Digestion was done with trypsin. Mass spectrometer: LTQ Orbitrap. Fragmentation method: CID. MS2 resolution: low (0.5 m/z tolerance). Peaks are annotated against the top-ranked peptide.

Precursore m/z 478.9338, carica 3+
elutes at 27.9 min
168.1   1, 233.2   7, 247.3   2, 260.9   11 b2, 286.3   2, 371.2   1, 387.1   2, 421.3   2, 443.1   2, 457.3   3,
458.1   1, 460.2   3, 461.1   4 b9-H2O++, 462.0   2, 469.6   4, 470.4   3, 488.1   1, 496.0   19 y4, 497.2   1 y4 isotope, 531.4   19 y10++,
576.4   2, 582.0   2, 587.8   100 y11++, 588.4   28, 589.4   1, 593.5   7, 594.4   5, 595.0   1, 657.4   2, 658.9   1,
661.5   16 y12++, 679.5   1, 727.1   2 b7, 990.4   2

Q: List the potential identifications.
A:
- IFIAPNADPAIHR	secure, 99%

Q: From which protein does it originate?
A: Uncharacterized protein (ACWI_06640, A0A1F2PMJ3, Acetobacterium wieringae), residues 8 to 20 (other genes whose proteins hold it: 1).

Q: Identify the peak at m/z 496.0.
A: The ion y4 gives the peak at m/z 496.0; it corresponds to the last 4 residues (AIHR), charge 1+.